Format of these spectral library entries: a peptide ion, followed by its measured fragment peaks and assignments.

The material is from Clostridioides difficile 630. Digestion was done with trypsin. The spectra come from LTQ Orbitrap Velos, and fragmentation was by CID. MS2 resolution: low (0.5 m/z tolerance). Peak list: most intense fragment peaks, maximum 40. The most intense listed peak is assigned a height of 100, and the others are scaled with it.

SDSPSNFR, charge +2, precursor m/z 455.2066
[175.09 5]
[176.09 6]
[271.18 8]
[290.19 5] = b3
[339.56 7]
[340.32 19]
[344.08 8]
[345.19 22]
[354.25 12] = y6^2
[397.82 22]
[418.26 6] = y3-H2O
[419.32 5]
[420.32 4]
[427.33 5]
[432.10 6]
[433.10 5]
[436.42 9] = y3
[437.29 40]
[438.26 16]
[442.63 5]
[443.62 7]
[445.42 73]
[446.24 100] = p-H2O^2
[523.50 8] = y4
[560.53 20]
[564.37 7]
[579.59 7]
[580.40 6]
[588.12 25] = b6
[588.96 31]
[620.36 17] = y5
[639.41 5]
[640.37 9]
[641.35 10]
[645.45 4]
[678.46 4]
[679.45 12]
[680.36 4]
[707.38 14] = y6
[794.43 8]
Estimated probability: 0.99

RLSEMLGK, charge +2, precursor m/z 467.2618
[147.09 7] = y1
[186.10 14] = y2-H2O
[187.15 9]
[204.12 31] = y2
[263.15 9]
[281.13 32]
[295.12 8]
[317.24 16] = y3
[418.27 7]
[437.96 9]
[448.31 34] = y4
[449.34 18]
[454.94 12]
[457.55 19]
[458.55 58] = p-H2O^2
[459.29 13]
[460.75 24]
[478.66 7]
[479.44 9]
[486.31 39] = b4
[487.30 6] = b4 isotope
[576.56 8]
[577.48 14] = y5
[584.23 6]
[585.63 71]
[586.46 29]
[617.34 48] = b5
[618.37 13] = b5 isotope
[633.80 7]
[639.39 17]
[642.61 8]
[664.38 12] = y6
[702.48 19] = a6
[703.41 8]
[730.45 100] = b6
[731.44 33] = b6 isotope
[787.44 67] = b7
[788.46 27] = b7 isotope
[805.49 23]
[806.56 9]
Estimated probability: 0.99

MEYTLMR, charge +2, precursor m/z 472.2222
[175.15 2] = y1
[188.01 5]
[201.11 3]
[229.14 2]
[233.06 13] = a2
[244.04 2] = b2-NH3
[261.06 30] = b2
[306.12 4] = y2
[419.24 5] = y3
[424.16 8] = b3
[444.31 2]
[448.39 3]
[453.35 2]
[454.37 5]
[462.59 4]
[463.36 31] = p-H2O^2
[465.56 2]
[485.11 6]
[485.96 3]
[520.32 17] = y4
[525.25 2] = b4
[535.12 2]
[574.94 4]
[592.74 20]
[593.48 19]
[638.37 2]
[649.78 2]
[650.58 2]
[665.45 2]
[680.39 2]
[683.39 100] = y5
[684.37 7] = y5 isotope
[738.43 4]
[739.41 2]
[741.30 2]
[742.38 2]
[769.26 2]
[796.44 3]
[812.41 17] = y6
[813.51 2] = y6 isotope
Estimated probability: 0.99